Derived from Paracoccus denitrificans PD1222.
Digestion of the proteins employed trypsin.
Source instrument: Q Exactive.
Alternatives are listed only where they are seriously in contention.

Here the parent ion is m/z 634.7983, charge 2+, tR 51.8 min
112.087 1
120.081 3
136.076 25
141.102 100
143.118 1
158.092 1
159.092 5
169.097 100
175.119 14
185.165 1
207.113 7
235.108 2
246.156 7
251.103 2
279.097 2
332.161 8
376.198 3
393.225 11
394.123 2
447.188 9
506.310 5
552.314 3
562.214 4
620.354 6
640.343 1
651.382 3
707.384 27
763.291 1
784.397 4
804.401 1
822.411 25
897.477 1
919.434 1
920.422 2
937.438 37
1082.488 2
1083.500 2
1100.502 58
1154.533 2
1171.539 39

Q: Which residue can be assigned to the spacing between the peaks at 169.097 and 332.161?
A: Spacing 163.064 -> tyrosine (Y), residue mass 163.063.

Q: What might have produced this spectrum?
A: PAYDDSNIFAR (confidence 99%)

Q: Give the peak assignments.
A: 175.119 y1, 246.156 y2, 393.225 y3, 506.310 y4, 620.354 y5, 707.384 y6, 822.411 y7, 937.438 y8, 1100.502 y9, 1171.539 y10, 169.097 b2, 332.161 b3, 447.188 b4, 562.214 b5, 763.291 b7, 158.092 y1-17, 376.198 y3-17, 804.401 y7-18, 919.434 y8-18, 1082.488 y9-18, 141.102 a2, 207.113 int(AY-28), 235.108 int(AY), 251.103 int(YD-28), 279.097 int(YD), 394.123 int(YDD), 112.087 imm R-17, 120.081 imm F, 136.076 imm Y, 1083.500 y9-18 M+1